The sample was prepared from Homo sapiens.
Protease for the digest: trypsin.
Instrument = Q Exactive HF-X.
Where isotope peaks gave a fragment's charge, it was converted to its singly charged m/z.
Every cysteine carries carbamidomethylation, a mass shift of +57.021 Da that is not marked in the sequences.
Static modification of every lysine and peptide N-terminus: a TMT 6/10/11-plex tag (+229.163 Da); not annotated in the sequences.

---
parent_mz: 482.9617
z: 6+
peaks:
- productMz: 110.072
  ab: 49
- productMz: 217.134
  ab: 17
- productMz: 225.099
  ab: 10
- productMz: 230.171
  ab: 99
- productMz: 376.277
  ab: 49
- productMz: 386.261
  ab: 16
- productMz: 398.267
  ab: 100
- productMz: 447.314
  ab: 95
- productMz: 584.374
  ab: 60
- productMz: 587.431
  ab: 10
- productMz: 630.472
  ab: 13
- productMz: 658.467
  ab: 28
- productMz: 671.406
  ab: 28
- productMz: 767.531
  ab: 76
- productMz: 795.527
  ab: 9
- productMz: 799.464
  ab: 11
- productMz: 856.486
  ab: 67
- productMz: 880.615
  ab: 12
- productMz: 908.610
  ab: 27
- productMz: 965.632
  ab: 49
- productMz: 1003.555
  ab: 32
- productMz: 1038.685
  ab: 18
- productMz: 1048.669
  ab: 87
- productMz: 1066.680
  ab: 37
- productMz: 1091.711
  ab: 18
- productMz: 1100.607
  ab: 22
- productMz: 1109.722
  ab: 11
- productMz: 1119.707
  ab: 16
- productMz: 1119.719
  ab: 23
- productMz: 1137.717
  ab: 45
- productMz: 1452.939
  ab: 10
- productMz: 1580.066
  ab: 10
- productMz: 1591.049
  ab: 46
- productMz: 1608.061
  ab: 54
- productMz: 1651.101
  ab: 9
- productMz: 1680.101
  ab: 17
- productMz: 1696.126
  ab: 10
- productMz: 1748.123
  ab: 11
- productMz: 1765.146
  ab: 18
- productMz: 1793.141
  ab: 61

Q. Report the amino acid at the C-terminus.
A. K (lysine).

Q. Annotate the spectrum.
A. 376.277: y1 +K | 447.314: y2 +A | 584.374: y3 +H | 671.406: y4 +S | 799.464: y6 +GA | 856.486: y7 +G | 1003.555: y8 +F | 1100.607: y9 +P | 587.431: b1 +K | 658.467: b2 +A | 795.527: b3 +H | 398.267: b3^2+ | 908.610: b4 +L | 965.632: b5 +G | 1066.680: b6 +T | 1137.717: b7 +A | 1608.061: b9 +LK | 1793.141: b11 +AN | 1048.669: b6-18 | 1119.707: b7-18 | 630.472: a2 | 767.531: a3 | 880.615: a4 | 1038.685: a6 | 1109.722: a7 | 1580.066: a9 | 1765.146: a11 | 225.099: internal-SH | 110.072: imm. H | 230.171: intact tag

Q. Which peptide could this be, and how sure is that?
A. KAHLGTALKANPFGGASHAK
Estimated confidence: 0.99

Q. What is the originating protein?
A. Small ribosomal subunit protein uS12 (RPS23, P62266), residues 29 to 48.

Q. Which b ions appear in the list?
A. b1, b2, b3, b4, b5, b6, b7, b9 and b11.

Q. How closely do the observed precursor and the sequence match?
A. The theoretical m/z is 482.9618, which gives an error of -0.1 ppm.

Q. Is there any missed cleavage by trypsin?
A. 2, namely after K1 and K9.